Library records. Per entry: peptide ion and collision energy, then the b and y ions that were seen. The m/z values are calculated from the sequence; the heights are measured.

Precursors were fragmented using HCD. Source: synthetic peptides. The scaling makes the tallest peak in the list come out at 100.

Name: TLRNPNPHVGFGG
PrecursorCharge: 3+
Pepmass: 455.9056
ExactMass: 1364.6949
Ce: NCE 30
            mz    rel_int [%]            ion
--------------------------------------------
       133.061             73             y2
       215.139             10             b2
       243.145              3           b4++
       280.129              6             y3
       291.672              7           b5++
       348.693             18           b6++
       371.240             11             b3
       397.219             16           b7++
       436.219              9             y5
       441.217             13           y9++
       465.749             68           b8++
       485.283             78             b4
       515.283             39           b9++
       543.794            100          b10++
       573.278              8             y6
       576.289             20          y11++
       617.328             26          b11++
       632.831             21          y12++
       645.839             27          b12++
       670.331             54             y7
       696.379             41             b6
       793.432              4             b7
       930.490              5             b8

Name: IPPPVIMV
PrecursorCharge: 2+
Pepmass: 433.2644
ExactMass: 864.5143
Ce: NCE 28
            mz    rel_int [%]            ion
--------------------------------------------
       118.086             50             y1
       211.144             18             b2
       249.127             30             y2
       504.318             83             b5
       617.402            100             b6
       748.443             15             b7

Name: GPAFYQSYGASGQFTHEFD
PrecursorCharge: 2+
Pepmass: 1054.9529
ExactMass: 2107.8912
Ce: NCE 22
            mz    rel_int [%]            ion
--------------------------------------------
       155.081             11             b2
       226.119             18             b3
       373.187             33             b4
       536.250             37             b5
       547.215             27             y4
       648.262             22             y5
       664.309             39             b6
       751.341             24             b7
       795.331             23             y6
       850.379             21          b16++
       868.863              9          y15++
       914.404             45             b8
       914.900             56          b17++
       923.389              9             y7
       942.397             33          y16++
       971.426             13             b9
       980.411             26             y8
       988.434            100          b18++
      1042.463             24            b10
      1067.443             64             y9
      1129.495             14            b11
      1138.480             19            y10
      1195.501             93            y11
      1314.575             11            b13
      1358.565             35            y12
      1445.597             54            y13
      1461.643              9            b14
      1573.655             24            y14
      1736.719             23            y15

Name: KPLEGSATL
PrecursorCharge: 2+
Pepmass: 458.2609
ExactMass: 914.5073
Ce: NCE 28
            mz    rel_int [%]            ion
--------------------------------------------
       132.102             71             y1
       226.155              5             b2
       233.150             44             y2
       304.187              1             y3
       306.671              1           b6++
       339.239              5             b3
       342.190              2           b7++
       392.714              9           b8++
       468.282              6             b4
       525.303              3             b5
       577.283              1             y6
       612.335             15             b6
       683.372            100             b7
       784.420            100             b8
       787.420              1             y8

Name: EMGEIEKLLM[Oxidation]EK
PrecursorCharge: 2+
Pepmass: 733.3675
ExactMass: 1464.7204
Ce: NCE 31
            mz    rel_int [%]            ion
--------------------------------------------
       147.113             30             y1
       261.090             21             b2
       276.155             21             y2
       318.112             29             b3
       423.191             51             y3
       447.154             48             b4
       510.294             18           y8++
       536.275             43             y4
       560.238              8             b5
       574.815              8           y9++
       603.326             67          y10++
       649.359             49             y5
       668.846             42          y11++
       689.281              6             b6
       777.454             58             y6
       817.376              5             b7
       906.496            100             y7
       930.460             22             b8
      1019.581             63             y8
      1043.544             15             b9
      1148.623              8             y9
      1190.580              5            b10
      1205.645             68            y10
      1319.622              9            b11